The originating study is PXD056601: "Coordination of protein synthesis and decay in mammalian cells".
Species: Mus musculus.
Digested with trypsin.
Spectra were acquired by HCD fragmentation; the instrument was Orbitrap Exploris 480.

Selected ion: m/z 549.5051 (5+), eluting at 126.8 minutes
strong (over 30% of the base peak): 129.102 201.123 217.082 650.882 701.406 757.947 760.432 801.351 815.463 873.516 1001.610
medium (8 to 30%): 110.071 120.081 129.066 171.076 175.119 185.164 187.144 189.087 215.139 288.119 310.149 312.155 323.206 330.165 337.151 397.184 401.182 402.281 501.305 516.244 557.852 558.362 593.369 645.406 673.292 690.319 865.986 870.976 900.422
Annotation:
  175.119 y1 +R
  402.281 y3 +VK
  645.406 y6 +SGV
  323.206 y6(2+)
  760.432 y7 +D
  873.516 y8 +L
  1001.610 y9 +K
  501.305 y9(2+)
  557.852 y10(2+) +I
  593.369 y11(2+) +A
  650.882 y12(2+) +D
  701.406 y13(2+) +T
  757.947 y14(2+) +I
  815.463 y15(2+) +D
  865.986 y16(2+) +T
  310.149 b3 +TAH
  397.184 b4 +S
  673.292 b6 +FE
  337.151 b6(2+)
  801.351 b7 +Q
  401.182 b7(2+)
  900.422 b8 +V
  187.144 internal LT-CO
  189.087 internal TD-CO
  215.139 internal LT
  217.082 internal TD
  288.119 internal TDA
  312.155 internal LTD-H2O
  330.165 internal LTD
  110.071 imm H
  120.081 imm F
Candidate: TAHSFEQVLTDITDAIKLDSGVVKR
How sure: very likely
Calculated monoisotopic mass: 2742.4552 Da
Bonds covered: 18 of 24
Source protein: Serine/threonine-protein kinase DCLK1 (Dclk1, Q9JLM8)
Species: Mus musculus
Observed mass: 2742.489 Da